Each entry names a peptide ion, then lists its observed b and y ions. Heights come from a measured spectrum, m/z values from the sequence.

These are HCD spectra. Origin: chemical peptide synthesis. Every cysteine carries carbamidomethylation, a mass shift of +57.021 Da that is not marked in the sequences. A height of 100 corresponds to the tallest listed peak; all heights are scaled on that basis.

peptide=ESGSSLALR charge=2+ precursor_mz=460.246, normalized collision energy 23
MZ=175.119|INT=24 y1,
MZ=217.082|INT=13 b2,
MZ=236.666|INT=1 y4²⁺,
MZ=274.103|INT=2 b3,
MZ=280.182|INT=5 y5²⁺,
MZ=288.203|INT=35 y2,
MZ=323.698|INT=8 y6²⁺,
MZ=352.208|INT=3 y7²⁺,
MZ=359.240|INT=100 y3,
MZ=361.135|INT=2 b4,
MZ=395.725|INT=4 y8²⁺,
MZ=472.324|INT=63 y4,
MZ=559.356|INT=82 y5,
MZ=646.388|INT=18 y6,
MZ=703.410|INT=55 y7,
MZ=790.442|INT=10 y8

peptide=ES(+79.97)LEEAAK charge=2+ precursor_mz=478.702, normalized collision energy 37
MZ=147.113|INT=98 y1,
MZ=218.150|INT=77 y2,
MZ=289.187|INT=76 y3,
MZ=418.230|INT=67 y4,
MZ=547.272|INT=100 y5,
MZ=660.356|INT=13 y6

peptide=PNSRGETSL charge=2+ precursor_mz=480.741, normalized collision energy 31
MZ=132.102|INT=48 y1,
MZ=212.103|INT=14 b2,
MZ=219.134|INT=38 y2,
MZ=321.154|INT=11 b6²⁺,
MZ=371.678|INT=19 b7²⁺,
MZ=415.194|INT=21 b8²⁺,
MZ=641.300|INT=37 b6,
MZ=742.348|INT=34 b7,
MZ=749.379|INT=37 y7,
MZ=829.380|INT=38 b8,
MZ=863.422|INT=100 y8

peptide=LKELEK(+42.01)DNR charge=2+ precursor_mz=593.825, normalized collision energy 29
MZ=175.119|INT=3 y1,
MZ=242.186|INT=22 b2,
MZ=289.162|INT=24 y2,
MZ=371.229|INT=17 b3,
MZ=404.189|INT=5 y3,
MZ=484.313|INT=4 b4,
MZ=537.283|INT=44 y8²⁺,
MZ=574.294|INT=16 y4,
MZ=613.356|INT=3 b5,
MZ=703.337|INT=24 y5,
MZ=783.461|INT=2 b6,
MZ=816.421|INT=39 y6,
MZ=898.488|INT=10 b7,
MZ=945.464|INT=100 y7,
MZ=1073.559|INT=3 y8

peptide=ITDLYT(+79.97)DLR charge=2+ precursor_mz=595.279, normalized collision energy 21
MZ=175.119|INT=8 y1,
MZ=215.139|INT=48 b2,
MZ=288.203|INT=18 y2,
MZ=330.166|INT=27 b3,
MZ=403.230|INT=6 y3,
MZ=443.250|INT=17 b4,
MZ=488.213|INT=7 y7²⁺,
MZ=538.737|INT=22 y8²⁺,
MZ=584.244|INT=15 y4,
MZ=747.307|INT=38 y5,
MZ=860.391|INT=19 y6,
MZ=902.354|INT=10 b7,
MZ=975.418|INT=100 y7,
MZ=1076.466|INT=45 y8

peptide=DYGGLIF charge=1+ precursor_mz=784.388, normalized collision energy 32
MZ=166.086|INT=2 y1,
MZ=279.098|INT=16 b2,
MZ=279.170|INT=13 y2,
MZ=336.119|INT=15 b3,
MZ=393.140|INT=100 b4,
MZ=506.225|INT=64 b5,
MZ=619.309|INT=4 b6